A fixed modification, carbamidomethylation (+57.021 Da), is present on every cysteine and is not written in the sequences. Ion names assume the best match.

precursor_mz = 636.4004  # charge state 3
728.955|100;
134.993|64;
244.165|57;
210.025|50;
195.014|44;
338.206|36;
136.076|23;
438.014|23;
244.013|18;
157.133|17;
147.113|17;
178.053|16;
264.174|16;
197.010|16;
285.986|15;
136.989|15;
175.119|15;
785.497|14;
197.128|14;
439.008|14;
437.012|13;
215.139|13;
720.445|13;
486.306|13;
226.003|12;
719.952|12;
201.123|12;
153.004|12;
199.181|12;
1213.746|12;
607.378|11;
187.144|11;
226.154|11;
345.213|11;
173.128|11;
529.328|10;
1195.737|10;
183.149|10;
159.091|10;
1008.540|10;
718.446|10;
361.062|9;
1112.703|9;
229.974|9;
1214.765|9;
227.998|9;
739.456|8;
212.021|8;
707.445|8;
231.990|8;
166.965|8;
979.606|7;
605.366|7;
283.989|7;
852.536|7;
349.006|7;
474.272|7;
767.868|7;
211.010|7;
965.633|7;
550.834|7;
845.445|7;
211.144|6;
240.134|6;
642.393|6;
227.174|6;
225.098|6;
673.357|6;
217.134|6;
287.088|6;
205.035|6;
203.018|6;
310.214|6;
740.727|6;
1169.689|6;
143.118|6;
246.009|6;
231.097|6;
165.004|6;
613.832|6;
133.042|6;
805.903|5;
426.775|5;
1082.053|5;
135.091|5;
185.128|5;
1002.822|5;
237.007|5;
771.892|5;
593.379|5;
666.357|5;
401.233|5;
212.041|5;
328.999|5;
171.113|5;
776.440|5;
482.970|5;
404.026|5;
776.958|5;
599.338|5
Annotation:
147.113  y1
244.165  y2
345.213  y3
605.366  y5
718.446  y6
728.955  y12++
785.497  y13++
338.206  b3
979.606  b8
226.154  y2-H2O
474.272  y4-H2O
719.952  y12-H2O++
720.445  y12-NH3++
197.128  a2
310.214  a3
529.328  int(PFRK)
739.456  int(PFRKPL)
Top candidate: (-17.03)-QILLPFRKPLIIFTPK, 99%
Monoisotopic mass: 1906.1808 Da; Error: -0.8 ppm; Precursor neutral mass: 1906.179 Da

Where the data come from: Species in the dataset: Homo sapiens and Mus musculus. The peptides result from digestion with trypsin. The data come from Q Exactive.